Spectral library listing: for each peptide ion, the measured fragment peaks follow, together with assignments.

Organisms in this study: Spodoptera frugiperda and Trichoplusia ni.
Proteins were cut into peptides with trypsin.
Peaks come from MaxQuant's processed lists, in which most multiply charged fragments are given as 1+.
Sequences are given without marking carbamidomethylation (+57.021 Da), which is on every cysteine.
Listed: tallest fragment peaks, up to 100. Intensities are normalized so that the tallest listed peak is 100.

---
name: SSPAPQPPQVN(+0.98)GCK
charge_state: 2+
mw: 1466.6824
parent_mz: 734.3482
Mz: [110.072,115.087,126.055,129.066,129.103,130.087,136.076,141.102,147.077,147.113,157.061,158.092,169.097,171.113,175.072,175.119,181.097,183.149,185.092,187.108,197.129,198.124,199.108,200.140,201.123,211.144,226.119,227.103,233.128,238.119,239.106,254.114,256.130,261.124,271.175,272.124,284.125,301.159,307.142,315.166,323.171,325.151,343.161,364.165,374.208,394.205,394.247,401.169,419.192,422.242,437.251,440.253,447.186,479.191,501.315,511.303,514.277,531.294,537.267,548.320,555.327,578.262,601.344,602.335,619.356,641.334,643.325,647.345,670.351,686.859,689.290,698.358,706.319,716.306,717.356,754.322,762.382,772.331,785.387,798.479,803.371,845.410,856.427,882.411,900.424,960.438,969.503,1010.470,1011.458,1047.469,1066.565,1090.497,1101.594,1108.506,1125.536,1148.513,1196.580,1227.559,1228.615,1245.573]
intensity: [3,13,3,2,6,3,4,8,3,6,2,1,14,3,2,18,2,4,2,1,6,8,5,1,2,2,40,6,2,2,5,14,2,5,3,5,3,4,2,2,3,3,5,6,2,5,1,1,1,5,2,1,3,9,2,1,2,8,13,3,8,3,1,2,43,2,2,2,43,1,2,2,2,1,3,2,1,5,5,1,12,2,6,9,100,2,1,2,3,5,15,2,3,3,15,4,1,2,1,9]
ann: [null,null,null,null,"y1-H2O","y1-NH3",null,null,"a2","y1","b2-H2O",null,null,null,"b2",null,null,null,null,null,null,null,null,null,null,null,null,null,null,"int SPA-H2O",null,"b3-H2O","int SPA",null,null,"b3",null,null,"y2","a4","int PQP","b4-H2O","b4","y3",null,null,null,null,null,"int PPQV",null,null,null,"y4",null,null,null,null,"int PPQVN(+0.98)",null,null,"y5",null,null,null,null,null,null,null,null,"y6-NH3",null,"y6",null,null,null,"b8",null,null,null,"y7",null,null,null,"y8",null,null,null,"y9-NH3",null,null,null,null,"y10-NH3","y10",null,"y11",null,null,null]
Estimated probability: 0.99